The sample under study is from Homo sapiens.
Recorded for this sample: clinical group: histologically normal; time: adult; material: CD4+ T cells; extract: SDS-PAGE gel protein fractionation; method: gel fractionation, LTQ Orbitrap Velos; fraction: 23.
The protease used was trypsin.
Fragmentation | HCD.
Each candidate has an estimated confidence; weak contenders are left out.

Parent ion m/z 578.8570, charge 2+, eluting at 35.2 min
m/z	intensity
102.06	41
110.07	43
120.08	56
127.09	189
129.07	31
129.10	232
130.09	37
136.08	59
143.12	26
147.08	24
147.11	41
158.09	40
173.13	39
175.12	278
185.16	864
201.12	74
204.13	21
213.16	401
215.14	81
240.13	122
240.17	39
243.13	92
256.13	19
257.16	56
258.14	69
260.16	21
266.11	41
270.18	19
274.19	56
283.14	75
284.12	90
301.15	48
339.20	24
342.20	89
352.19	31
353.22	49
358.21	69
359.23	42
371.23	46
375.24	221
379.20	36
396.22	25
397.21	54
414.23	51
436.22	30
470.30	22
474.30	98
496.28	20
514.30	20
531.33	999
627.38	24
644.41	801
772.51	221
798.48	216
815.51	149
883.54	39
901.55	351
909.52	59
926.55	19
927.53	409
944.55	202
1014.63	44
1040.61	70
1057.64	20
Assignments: y1 +R (175.12), y2 +V (274.19), y3 +T (375.24), y4 +V (474.30), y5 +G (531.33), y6 +L (644.41), y7 +K[+43.0058] (815.51), y8 +E (944.55), y9 +L (1057.64), b2 +VL (213.16), b3 +E (342.20), y1-NH3 (158.09), y2-NH3 (257.16), y3-NH3 (358.21), y5-NH3 (514.30), y6-NH3 (627.38), y7-NH3 (798.48), y8-H2O (926.55), y8-NH3 (927.53), y9-NH3 (1040.61), b4-NH3 (496.28), a2 (185.16), internal-VT-CO (173.13), internal-VT (201.12), internal-LE-CO (215.14), internal-GVT-H2O (240.13), internal-LE (243.13), internal-GVT (258.14), internal-LGV (270.18), internal-EK[+43.0058]-H2O (283.14), internal-EK[+43.0058] (301.15), internal-LGVT (371.23), internal-LEK[+43.0058]-H2O (396.22), internal-LEK[+43.0058] (414.23), E immonium (102.06)
Leading candidate: VLEK[+43.0058]LGVTVR [fairly confident]
Mods: carbamylation on K4
Elemental formula: C51H93N15O15
Monoisotopic mass: 1155.6976 Da
Precursor mass error: +1.6 ppm
Explained intensity: 75%
Bond coverage: 9 of 9
From protein: Actin-related protein 2 (ACTR2, P61160)
Location: 385-394
Precursor neutral mass: 1155.699 Da
Order not fixed by the main ion series: none